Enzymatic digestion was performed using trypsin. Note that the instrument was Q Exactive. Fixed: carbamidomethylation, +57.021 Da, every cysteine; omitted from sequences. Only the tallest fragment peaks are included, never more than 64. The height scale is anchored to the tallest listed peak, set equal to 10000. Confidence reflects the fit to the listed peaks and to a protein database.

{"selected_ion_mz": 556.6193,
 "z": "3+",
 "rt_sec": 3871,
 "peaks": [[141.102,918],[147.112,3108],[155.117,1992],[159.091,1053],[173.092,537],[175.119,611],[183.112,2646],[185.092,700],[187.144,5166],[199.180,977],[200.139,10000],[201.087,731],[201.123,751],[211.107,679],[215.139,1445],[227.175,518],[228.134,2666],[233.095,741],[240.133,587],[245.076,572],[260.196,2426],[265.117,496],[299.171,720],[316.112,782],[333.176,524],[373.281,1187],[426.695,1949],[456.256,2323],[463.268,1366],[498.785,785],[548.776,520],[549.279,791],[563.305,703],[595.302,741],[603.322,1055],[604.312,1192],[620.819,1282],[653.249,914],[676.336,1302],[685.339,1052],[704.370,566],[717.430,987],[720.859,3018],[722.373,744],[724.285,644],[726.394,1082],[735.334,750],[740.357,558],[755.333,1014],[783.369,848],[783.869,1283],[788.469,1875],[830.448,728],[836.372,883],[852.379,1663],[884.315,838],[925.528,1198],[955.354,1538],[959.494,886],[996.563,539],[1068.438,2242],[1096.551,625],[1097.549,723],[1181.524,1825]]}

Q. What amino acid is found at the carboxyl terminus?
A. Lysine, symbol K.

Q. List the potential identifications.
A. NLAEDEAHACAILIK, probability 99%

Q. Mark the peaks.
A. 147.11 y1 | 173.09 AE-CO internal | 187.14 y3++ | 199.18 IL-CO internal | 200.14 a2 | 201.09 AE internal | 211.11 b2-NH3 | 227.18 IL internal | 228.13 b2 | 245.08 ED internal | 260.20 y2 | 299.17 b3 | 316.11 AED internal | 373.28 y3 | 463.27 y8++ | 498.79 y9++ | 563.31 y10++ | 620.82 y11++ | 676.34 y12-H2O++ | 685.34 y12++ | 717.43 y6 | 720.86 y13++ | 788.47 y7 | 925.53 y8 | 996.56 y9

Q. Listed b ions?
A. b2 and b3.

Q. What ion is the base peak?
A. The signal at m/z 200.139 corresponds to a2, namely the first 2 residues (NL), charge 1+, minus CO.